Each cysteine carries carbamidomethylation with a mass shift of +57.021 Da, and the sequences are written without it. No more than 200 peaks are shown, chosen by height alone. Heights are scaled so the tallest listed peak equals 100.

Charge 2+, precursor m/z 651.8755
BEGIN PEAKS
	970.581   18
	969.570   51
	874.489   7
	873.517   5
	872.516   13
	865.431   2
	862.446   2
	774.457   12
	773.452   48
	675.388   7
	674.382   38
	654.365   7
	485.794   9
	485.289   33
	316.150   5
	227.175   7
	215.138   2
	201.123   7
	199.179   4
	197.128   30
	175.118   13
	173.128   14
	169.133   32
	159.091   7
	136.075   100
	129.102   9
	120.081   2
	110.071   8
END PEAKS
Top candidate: LGYPVVGIDTLR
Probability: 0.85
Also possible: IGYPVVGIDTLR (confidence 0.05)
The I/L forms fit the peaks equally well.
Modified residues: none
Error: +1.6 ppm
Bond coverage: 5 of 11
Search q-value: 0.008
Observed mass: 1301.736 Da
Peak identities under the best match: [(136.075, "imm(Y)"), (169.133, "internal PV-CO"), (175.118, "y1"), (197.128, "internal PV"), (215.138, "internal TL"), (485.289, "y9++"), (485.794, "y9++ isotope"), (674.382, "y6"), (675.388, "y6 isotope"), (773.452, "y7"), (774.457, "y7 isotope"), (872.516, "y8"), (873.517, "y8 isotope"), (969.570, "y9"), (970.581, "y9 isotope")]

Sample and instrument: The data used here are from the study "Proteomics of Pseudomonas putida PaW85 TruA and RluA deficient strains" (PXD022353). Sample from Pseudomonas putida KT2440. Recorded for this sample: strain: PaW85 (KT2440 isogenic); material: whole cells; genotype: truA deletion; medium: M9 glucose + casamino acids; time: mid-log phase. The proteins were cleaved with trypsin. The mass spectrometer used for acquisition was LTQ Orbitrap XL.